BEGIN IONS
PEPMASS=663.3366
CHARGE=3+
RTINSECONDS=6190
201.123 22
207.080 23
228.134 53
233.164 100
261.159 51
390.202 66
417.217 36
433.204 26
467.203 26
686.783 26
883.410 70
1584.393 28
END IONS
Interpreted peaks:
- y2, 207.080
- y4, 417.217
- y8, 883.410
- b2, 261.159
- b3, 390.202
- y8-H2O^2, 433.204
- a2, 233.164
- internal LS, 201.123
- internal GK[Acetyl], 228.134
- internal SQNH, 467.203
Assignment: FLEIGK[Acetyl]FDLSQNHPLGM [0.90]
PTMs: acetylation on K6; Theoretical neutral mass: 1986.9873 Da; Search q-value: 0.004; Precursor neutral mass: 1986.988 Da; Order taken from the database: F1-L2, I4-L9, S10-H13, P14-L15, G16-M17

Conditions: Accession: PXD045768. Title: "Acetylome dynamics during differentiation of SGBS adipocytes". Organism of origin: Homo sapiens. Experimental condition: strain: SGBS; material: differentiating adipocytes (cells); treatment: adipogenic differentiation; extract: acetyl-lysine immunoaffinity enriched peptides. Digested with trypsin. Acquisition was done on Q Exactive HF.